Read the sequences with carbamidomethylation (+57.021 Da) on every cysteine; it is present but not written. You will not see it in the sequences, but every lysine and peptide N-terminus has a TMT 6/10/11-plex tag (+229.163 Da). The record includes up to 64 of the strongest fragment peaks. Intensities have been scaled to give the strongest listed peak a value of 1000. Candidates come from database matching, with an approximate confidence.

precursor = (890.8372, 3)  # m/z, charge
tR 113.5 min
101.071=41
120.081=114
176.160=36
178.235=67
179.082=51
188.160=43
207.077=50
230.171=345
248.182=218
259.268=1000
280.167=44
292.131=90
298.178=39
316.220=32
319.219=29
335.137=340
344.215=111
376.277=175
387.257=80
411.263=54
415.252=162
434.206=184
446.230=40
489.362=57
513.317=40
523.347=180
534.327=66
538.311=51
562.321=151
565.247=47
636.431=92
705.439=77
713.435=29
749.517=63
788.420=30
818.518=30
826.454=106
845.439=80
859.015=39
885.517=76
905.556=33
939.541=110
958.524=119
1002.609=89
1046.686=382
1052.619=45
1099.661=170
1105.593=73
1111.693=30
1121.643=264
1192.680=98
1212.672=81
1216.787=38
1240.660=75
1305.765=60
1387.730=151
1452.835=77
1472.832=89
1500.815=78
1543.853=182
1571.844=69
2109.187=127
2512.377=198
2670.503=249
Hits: unidentified

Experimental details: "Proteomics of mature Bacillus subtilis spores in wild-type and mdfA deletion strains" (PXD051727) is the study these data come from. Sample origin: Bacillus subtilis PY79. Conditions of this sample: strain: PY79; material: mature spores; extract: high pH reversed-phase peptide fraction; fraction: 8. Digested with trypsin. The measurements were made on Orbitrap Fusion.